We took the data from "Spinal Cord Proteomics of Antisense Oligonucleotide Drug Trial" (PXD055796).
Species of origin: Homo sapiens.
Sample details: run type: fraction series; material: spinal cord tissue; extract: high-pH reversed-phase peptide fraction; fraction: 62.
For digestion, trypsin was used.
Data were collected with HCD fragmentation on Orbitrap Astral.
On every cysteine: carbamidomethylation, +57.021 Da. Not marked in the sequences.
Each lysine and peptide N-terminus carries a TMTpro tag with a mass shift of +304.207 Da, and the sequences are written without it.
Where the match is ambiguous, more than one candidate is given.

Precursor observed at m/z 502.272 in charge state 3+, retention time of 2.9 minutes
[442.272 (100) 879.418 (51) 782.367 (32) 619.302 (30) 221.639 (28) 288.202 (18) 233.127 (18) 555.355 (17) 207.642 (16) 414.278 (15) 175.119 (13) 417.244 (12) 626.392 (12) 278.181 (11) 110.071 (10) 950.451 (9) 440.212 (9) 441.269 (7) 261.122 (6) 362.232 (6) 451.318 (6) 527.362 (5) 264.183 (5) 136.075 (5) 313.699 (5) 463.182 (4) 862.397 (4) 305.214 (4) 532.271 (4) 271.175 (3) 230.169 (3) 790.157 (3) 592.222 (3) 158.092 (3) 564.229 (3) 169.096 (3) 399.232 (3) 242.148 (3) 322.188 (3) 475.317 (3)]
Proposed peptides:
* HLAPYSDELR (0.99)
Formula: C61[13C]7H106N16[15N]2O20; Calculated monoisotopic mass: 1503.8006 Da; Matched intensity: 89%; Cleavages seen: 9 of 9; Protein: Apolipoprotein A-I (APOA1, P02647); Location: 186-195; Observed mass: 1503.794 Da; Order not shown by the fragments: none
Fragment annotation: imm. H = 110.071 | imm. Y = 136.075 | y1-NH3 = 158.092 | AP internal = 169.096 | y1 = 175.119 | b1++ = 221.639 | PY-CO internal = 233.127 | PY internal = 261.122 | y2-NH3 = 271.175 | b2++ = 278.181 | y2 = 288.202 | cleaved tag = 305.214 | b3++ = 313.699 | y3-H2O = 399.232 | a1 = 414.278 | y3 = 417.244 | y7++ = 440.212 | b1 = 442.272 | PYSD internal = 463.182 | a2 = 527.362 | y4 = 532.271 | b2 = 555.355 | PYSDE internal = 592.222 | y5 = 619.302 | b3 = 626.392 | y6 = 782.367 | y7-NH3 = 862.397 | y7 = 879.418 | y8 = 950.451